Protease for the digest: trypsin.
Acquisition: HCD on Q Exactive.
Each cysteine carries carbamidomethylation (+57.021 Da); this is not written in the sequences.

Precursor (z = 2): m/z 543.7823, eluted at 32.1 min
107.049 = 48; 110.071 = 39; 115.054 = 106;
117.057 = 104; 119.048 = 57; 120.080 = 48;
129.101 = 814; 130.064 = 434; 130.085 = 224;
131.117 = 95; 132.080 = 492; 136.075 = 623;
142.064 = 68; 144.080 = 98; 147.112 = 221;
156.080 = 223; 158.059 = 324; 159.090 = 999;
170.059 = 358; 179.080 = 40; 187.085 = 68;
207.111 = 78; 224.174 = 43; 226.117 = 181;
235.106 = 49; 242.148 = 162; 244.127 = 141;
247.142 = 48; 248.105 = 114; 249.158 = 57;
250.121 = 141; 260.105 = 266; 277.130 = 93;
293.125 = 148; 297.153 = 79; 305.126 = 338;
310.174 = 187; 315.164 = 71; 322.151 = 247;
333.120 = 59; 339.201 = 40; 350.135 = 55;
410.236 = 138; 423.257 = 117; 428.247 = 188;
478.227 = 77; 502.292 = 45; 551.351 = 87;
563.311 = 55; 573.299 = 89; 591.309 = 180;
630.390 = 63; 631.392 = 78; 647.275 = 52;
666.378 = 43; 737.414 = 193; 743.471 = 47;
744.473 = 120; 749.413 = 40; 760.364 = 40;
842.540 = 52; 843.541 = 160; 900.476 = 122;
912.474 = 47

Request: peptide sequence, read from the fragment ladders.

The neutral mass is 1085.550 Da for the 2+ precursor at m/z 543.7823.

In the y series, reading runs from the C-terminus and begins at water plus a proton (19.018):
y1 147.112: +128.094 = K
y2 310.174: +163.062 = Y
y3 423.257: +113.083 = L/I
y4 551.351: +128.094 = K
y5 666.378: +115.027 = D
y6 737.414: +71.036 = A
y7 900.476: +163.062 = Y
The last y ion falls 186.08 short of MH+, which corresponds to W

The assignment is WYADKLYK, and calculation gives its mass as 1085.555 Da. The mass differences alone cannot distinguish L from I.

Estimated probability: 99%
Ion assignments:
129.101,y1-H2O
130.085,y1-NH3
136.075,immonium Y
147.112,y1
159.090,immonium W
310.174,y2
315.164,internal ADK
322.151,a2
350.135,internal YAD
423.257,y3
428.247,internal ADKL
478.227,internal YADK
551.351,y4
647.275,b5-NH3
666.378,y5
737.414,y6
760.364,b6-NH3
900.476,y7